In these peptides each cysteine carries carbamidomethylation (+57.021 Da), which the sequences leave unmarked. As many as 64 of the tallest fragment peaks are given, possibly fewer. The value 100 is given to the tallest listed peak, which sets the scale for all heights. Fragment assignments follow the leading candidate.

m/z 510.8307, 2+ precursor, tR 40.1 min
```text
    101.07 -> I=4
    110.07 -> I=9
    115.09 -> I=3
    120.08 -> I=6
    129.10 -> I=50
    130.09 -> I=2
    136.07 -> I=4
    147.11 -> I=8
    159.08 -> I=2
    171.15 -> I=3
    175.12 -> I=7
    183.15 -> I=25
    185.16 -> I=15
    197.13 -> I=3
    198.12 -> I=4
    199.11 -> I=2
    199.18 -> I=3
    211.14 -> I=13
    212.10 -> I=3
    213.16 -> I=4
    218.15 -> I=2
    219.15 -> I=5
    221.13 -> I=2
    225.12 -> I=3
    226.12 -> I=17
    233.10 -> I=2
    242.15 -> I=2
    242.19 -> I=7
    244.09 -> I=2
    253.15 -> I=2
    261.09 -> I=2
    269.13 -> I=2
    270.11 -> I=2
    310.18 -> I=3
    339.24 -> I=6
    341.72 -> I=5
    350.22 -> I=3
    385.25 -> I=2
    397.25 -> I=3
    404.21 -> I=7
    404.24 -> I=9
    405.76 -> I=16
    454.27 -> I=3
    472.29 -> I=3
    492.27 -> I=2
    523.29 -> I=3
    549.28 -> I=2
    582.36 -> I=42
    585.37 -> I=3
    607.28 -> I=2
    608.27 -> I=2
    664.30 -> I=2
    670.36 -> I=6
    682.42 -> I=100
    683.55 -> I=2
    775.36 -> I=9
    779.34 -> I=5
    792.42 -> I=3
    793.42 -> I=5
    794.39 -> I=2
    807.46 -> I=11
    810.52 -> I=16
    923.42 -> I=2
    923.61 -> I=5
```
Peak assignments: {"y(1)": 175.12, "a(2)": 183.15, "b(2)": 211.14, "internal LK": 242.19, "b(3)": 339.24, "y(6)^2": 341.72, "y(3)": 385.25, "y(7)-NH3^2": 397.25, "y(7)^2": 405.76, "y(4)": 472.29, "y(5)": 585.37, "y(6)": 682.42, "y(7)": 810.52, "y(8)": 923.61}
Putative peptide: PLKPLSPLR (prob. 0.99)
Formula: C48H85N13O11
Error: -2.3 ppm
Share of listed intensity explained: 42%
Cleavages seen: 7 of 8
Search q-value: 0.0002
Residues the ladder does not order: P7-L8

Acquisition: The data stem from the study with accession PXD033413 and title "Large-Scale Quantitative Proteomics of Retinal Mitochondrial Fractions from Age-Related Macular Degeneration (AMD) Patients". Derived from Homo sapiens. Experimental condition: material: retinal pigment epithelium, organelle-enriched fraction; clinical group: early AMD (Minnesota Grading System stage 2). The protease used was trypsin. Source instrument: Orbitrap Fusion Lumos.